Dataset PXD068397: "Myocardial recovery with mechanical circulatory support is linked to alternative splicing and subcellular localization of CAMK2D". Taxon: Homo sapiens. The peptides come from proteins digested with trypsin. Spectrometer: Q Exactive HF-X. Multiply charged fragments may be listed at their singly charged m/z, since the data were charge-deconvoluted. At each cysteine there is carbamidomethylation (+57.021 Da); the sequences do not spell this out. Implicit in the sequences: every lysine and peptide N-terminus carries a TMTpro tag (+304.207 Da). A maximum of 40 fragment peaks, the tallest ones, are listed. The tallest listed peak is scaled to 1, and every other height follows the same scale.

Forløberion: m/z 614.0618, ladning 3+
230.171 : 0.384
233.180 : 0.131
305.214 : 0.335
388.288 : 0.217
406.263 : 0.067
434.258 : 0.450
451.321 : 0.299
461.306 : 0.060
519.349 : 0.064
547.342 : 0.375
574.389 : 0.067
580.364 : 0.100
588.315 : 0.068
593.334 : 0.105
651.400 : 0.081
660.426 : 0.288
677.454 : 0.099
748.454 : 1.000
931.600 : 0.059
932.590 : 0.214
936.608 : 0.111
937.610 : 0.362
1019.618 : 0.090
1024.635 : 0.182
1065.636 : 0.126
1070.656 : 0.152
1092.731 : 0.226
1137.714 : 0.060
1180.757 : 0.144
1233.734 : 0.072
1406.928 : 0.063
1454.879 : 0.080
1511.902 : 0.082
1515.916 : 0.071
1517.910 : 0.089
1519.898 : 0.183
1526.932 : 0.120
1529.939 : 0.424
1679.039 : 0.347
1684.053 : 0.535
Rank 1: EIIKPAEK, secure
Precursor error: -0.8 ppm
Share of listed intensity explained: 44%
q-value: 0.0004
Protein: Periostin (POSTN, Q15063)
Location: 490-497
Species: Homo sapiens
Observed mass: 1839.164 Da
Annotation:
y1	451.32
y2	580.36
y3	651.40
y4	748.45
y5	1180.76
y7	1406.93
b1	434.26
b2	547.34
b3	660.43
b4	1092.73
a1	406.26
a2	519.35
tag ion	305.21